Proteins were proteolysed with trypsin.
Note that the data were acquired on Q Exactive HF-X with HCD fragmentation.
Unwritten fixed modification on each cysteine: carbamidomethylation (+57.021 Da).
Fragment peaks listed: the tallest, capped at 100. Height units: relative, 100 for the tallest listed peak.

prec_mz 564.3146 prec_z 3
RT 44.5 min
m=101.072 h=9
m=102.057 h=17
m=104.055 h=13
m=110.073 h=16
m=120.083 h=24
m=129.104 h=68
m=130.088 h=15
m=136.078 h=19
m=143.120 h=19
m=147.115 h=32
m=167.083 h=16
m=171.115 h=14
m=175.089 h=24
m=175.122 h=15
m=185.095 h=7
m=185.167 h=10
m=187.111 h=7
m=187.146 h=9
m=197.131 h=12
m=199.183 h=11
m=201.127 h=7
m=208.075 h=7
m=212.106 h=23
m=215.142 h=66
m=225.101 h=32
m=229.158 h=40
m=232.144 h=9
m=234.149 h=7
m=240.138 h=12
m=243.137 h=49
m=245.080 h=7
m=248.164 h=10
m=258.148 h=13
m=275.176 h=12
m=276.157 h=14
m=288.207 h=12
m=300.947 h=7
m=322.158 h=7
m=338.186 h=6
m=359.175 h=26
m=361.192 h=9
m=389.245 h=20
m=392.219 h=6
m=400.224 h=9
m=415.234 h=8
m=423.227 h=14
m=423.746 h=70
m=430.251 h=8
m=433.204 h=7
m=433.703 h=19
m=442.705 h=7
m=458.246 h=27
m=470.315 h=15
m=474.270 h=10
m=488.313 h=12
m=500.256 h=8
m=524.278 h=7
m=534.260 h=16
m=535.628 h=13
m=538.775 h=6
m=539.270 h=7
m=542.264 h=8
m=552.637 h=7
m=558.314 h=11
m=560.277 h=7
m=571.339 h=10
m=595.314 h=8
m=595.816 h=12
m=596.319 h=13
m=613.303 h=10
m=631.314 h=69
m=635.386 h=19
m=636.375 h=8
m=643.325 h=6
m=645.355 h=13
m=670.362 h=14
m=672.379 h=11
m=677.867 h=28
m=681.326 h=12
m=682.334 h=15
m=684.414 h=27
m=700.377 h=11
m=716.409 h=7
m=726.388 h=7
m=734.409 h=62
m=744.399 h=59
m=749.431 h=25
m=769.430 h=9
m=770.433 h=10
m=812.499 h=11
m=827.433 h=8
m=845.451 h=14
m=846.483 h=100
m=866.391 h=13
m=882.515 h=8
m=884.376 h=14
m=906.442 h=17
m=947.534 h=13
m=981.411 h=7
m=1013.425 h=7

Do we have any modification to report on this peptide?
Nope.

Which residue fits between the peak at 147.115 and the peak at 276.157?
A residue mass of 129.043, that of glutamate (E), matches the observed gap of 129.042.

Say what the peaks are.
147.115,y1 +K
276.157,y2 +E
389.245,y3 +I
488.313,y4 +V
635.386,y5 +F
749.431,y6 +N
846.483,y7 +P
423.746,y7^2+
947.534,y8 +T
474.270,y8^2+
560.277,b5
631.314,b6 +A
744.399,b7 +L
845.451,b8 +T
423.227,b8^2+
129.104,y1-H2O
130.088,y1-NH3
258.148,y2-H2O
415.234,y7-NH3^2+
240.138,b2-NH3
185.095,b3-NH3^2+
542.264,b5-H2O
613.303,b6-H2O
726.388,b7-H2O
827.433,b8-H2O
716.409,a7
558.314,precursor-H2O^3+
359.175,int PNF
361.192,int NFV
458.246,int PNFV
700.377,int PNFVIE
101.072,imm. Q
102.057,imm. E
120.083,imm. F

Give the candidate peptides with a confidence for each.
1. KQESSALTPNFVIEK, 99%

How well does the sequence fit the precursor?
The calculated m/z comes out at 564.3052, for an error of +16.7 ppm.

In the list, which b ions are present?
b5, b6, b7 and b8.

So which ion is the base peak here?
m/z 846.483 is assigned as y7, that is, the last 7 residues (PNFVIEK), charge 1+.

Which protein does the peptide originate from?
Signal peptidase I (lepB, A0A1D2KW30, Brochothrix thermosphacta), residues 112 to 126.